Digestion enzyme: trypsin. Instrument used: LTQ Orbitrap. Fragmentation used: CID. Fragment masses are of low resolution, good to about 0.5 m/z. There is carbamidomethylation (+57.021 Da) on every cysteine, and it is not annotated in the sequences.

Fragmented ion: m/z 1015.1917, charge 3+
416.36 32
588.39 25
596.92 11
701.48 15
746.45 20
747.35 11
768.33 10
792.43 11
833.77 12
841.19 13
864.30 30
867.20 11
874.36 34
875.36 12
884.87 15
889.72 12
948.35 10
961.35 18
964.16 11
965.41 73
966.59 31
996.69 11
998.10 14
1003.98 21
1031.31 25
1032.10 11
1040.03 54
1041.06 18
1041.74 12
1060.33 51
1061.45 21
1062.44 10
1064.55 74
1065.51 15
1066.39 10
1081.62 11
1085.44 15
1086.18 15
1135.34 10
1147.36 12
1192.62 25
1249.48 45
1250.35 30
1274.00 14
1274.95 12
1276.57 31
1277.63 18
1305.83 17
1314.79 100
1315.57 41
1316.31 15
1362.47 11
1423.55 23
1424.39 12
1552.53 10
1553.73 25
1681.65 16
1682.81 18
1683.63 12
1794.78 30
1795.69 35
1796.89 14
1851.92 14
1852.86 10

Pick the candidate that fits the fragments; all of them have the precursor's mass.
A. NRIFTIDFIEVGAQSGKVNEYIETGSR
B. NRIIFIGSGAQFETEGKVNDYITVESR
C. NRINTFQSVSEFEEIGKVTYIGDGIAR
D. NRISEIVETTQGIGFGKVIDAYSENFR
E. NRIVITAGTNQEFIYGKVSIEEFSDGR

C, namely NRINTFQSVSEFEEIGKVTYIGDGIAR. Ion matches (b and y): 3 for A, 5 for B, 28 for C, 1 for D and 5 for E.

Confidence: secure, 99%
Peak assignments: {"416.36": "y4", "588.39": "y6", "596.92": "y11^2", "701.48": "y7", "746.45": "y14^2 or b6", "841.19": "b14^2", "864.30": "y8", "874.36": "b7", "875.36": "b7 13C", "884.87": "y16^2", "948.35": "y9-NH3", "961.35": "b8", "965.41": "y9", "966.59": "y9 13C", "1040.03": "b18^2", "1060.33": "b9", "1061.45": "b9 13C", "1064.55": "y10", "1065.51": "y10 13C", "1081.62": "b19-H2O^2", "1085.44": "y20^2", "1147.36": "b10", "1192.62": "y11", "1249.48": "y12", "1250.35": "y12 13C", "1274.00": "y23^2", "1276.57": "b11", "1277.63": "b11 13C", "1305.83": "b23-H2O^2", "1314.79": "b23^2", "1423.55": "b12", "1424.39": "b12 13C", "1552.53": "b13", "1681.65": "b14", "1682.81": "b14 13C", "1794.78": "b15", "1795.69": "b15 13C", "1851.92": "b16", "1852.86": "b16 13C"}